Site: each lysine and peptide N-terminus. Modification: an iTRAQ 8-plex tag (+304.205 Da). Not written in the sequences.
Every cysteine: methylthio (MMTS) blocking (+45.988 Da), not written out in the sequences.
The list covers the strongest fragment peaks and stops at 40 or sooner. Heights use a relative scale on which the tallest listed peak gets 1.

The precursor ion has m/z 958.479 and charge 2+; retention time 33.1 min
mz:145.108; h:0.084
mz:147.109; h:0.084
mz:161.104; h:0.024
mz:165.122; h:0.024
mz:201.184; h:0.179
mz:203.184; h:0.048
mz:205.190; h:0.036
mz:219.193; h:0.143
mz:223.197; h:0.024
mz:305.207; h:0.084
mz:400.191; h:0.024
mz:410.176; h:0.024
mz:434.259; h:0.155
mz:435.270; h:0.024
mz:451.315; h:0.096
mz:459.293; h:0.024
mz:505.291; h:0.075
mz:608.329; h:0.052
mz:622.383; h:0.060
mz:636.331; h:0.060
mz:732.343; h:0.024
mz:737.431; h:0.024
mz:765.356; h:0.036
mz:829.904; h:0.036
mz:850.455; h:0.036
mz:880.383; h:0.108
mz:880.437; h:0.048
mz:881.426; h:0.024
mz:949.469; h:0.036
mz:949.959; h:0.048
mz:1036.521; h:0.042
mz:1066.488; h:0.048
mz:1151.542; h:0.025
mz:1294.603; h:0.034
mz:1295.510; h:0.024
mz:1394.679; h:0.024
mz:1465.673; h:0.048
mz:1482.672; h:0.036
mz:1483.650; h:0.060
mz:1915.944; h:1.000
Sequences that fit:
  EAMEDGEIDGNK [90%]
Explained intensity: 54%
Bond coverage: 5 of 11
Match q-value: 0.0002
From protein: Nucleolin (NCL, P19338)
Residues: 628-639
Taxon: Homo sapiens
Residues whose order the peaks leave open: E4-D9, G10-N11
Interpreted peaks: 434.259 b1; 451.315 y1; 505.291 b2; 608.329 a3; 622.383 y3; 636.331 b3; 949.469 p-18^2; 949.959 p-17^2; 1294.603 b9; 1465.673 y11-17; 1915.944 p

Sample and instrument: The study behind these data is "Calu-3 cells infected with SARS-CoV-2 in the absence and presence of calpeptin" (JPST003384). This one is from Homo sapiens. The sample: strain: Calu-3; material: cells. Cleavage enzyme: trypsin. MS/MS acquired on TripleTOF 5600.